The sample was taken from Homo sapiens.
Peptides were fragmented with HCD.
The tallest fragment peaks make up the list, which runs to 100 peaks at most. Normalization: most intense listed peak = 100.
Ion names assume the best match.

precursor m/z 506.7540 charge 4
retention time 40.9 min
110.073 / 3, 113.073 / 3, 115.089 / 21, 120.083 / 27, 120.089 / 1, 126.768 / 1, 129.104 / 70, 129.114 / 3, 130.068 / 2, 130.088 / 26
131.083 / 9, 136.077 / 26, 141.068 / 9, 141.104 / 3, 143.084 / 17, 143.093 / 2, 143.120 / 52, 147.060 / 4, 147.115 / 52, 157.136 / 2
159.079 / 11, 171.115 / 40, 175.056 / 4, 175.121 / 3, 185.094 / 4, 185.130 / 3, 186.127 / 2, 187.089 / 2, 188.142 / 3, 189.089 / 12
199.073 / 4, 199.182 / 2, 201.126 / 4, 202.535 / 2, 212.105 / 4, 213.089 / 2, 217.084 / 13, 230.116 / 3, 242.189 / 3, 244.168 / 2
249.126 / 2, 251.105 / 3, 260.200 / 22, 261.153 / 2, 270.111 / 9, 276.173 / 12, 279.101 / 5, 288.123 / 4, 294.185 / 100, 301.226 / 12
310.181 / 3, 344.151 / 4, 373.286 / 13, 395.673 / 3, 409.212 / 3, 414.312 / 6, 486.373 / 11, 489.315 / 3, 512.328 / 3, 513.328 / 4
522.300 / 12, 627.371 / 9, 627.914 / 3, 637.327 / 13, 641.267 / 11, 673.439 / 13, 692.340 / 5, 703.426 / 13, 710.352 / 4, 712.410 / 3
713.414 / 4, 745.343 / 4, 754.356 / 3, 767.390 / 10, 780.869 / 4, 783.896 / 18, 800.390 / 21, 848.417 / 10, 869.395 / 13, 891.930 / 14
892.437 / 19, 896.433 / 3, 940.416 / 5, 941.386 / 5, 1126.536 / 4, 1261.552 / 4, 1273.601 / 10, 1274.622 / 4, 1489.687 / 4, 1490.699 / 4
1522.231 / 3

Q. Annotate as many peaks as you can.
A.
115.089,internal-AA-CO
120.083,F immonium
129.104,y1-H2O+
129.114,R immonium
130.088,y1-NH3+
131.083,internal-AS-CO
136.077,Y immonium
141.068,internal-AS-H2O
143.084,internal-AA
143.120,a2+
147.115,y1+
159.079,internal-AS
171.115,b2+
186.127,internal-GK
189.089,internal-SE-CO
199.073,internal-SE-H2O
212.105,internal-AAS-H2O
217.084,internal-SE
230.116,internal-AAS
251.105,internal-YD-CO
270.111,internal-ASE-H2O
276.173,y2-H2O+
279.101,internal-YD
288.123,internal-ASE
294.185,y2+
344.151,internal-DLD
409.212,y3+
522.300,y4+
637.327,y5+
710.352,y11++
783.896,y12++
800.390,y6+
848.417,y13++
891.930,y14++
892.437,y14++ isotope

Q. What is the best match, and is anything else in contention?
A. VAASEFYRDGKYDLDFK, probability 0.99

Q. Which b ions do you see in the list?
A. b2.